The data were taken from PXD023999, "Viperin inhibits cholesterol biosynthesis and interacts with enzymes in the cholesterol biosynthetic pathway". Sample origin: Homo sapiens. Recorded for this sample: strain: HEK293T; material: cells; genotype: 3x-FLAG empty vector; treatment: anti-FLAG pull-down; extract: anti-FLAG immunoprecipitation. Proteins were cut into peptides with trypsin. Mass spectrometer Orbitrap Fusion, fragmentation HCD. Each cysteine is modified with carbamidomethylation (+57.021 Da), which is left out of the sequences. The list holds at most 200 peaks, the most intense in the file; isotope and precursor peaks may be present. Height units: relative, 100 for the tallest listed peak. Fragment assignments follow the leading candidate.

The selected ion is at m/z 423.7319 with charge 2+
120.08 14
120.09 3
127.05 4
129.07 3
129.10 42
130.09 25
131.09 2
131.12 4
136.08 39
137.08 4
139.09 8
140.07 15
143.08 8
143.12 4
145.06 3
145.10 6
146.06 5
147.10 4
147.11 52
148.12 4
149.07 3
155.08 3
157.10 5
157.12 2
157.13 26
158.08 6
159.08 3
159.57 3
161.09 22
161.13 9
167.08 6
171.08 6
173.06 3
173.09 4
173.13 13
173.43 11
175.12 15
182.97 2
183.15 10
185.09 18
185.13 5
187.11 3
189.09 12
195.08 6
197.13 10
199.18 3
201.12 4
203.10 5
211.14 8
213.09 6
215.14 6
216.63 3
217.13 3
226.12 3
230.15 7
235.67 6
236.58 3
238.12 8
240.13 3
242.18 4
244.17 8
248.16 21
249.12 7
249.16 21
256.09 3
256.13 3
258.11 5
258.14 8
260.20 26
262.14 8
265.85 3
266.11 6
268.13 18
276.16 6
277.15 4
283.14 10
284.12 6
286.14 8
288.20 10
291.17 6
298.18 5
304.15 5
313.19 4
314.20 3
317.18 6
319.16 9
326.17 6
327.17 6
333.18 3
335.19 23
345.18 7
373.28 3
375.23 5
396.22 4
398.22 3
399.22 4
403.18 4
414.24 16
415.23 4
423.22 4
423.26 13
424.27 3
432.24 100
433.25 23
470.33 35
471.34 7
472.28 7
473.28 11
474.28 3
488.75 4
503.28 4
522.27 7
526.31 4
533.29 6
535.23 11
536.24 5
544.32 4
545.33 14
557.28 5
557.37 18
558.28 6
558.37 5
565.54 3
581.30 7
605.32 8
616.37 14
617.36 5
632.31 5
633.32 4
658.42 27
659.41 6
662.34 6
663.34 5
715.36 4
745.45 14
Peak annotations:
- 147.11: y1 +K
- 276.16: y2 +E
- 333.18: y3 +G
- 432.24: y4 +V
- 216.63: y4++
- 533.29: y5 +T
- 662.34: y6 +E
- 185.13: b2 +AL
- 129.10: y1-H2O
- 130.09: y1-NH3
- 258.14: y2-H2O
- 414.24: y4-H2O
- 157.13: a2
- 268.13: internal VGE-H2O
- 286.14: internal VGE
- 131.09: y1-NH3 isotope
- 148.12: y1 isotope
- 433.25: y4 isotope
- 663.34: y6 isotope
ID: ALETVGEK 90%; else ETALPSTK 5%
Molecular formula: C36H63N9O14; Theoretical neutral mass: 845.4494 Da; Precursor error: -0.2 ppm; Intensity explained: 29%; Bond coverage: 6 of 7; Protein's organism: Homo sapiens; Observed mass: 845.449 Da; Order not shown by the fragments: A1-L2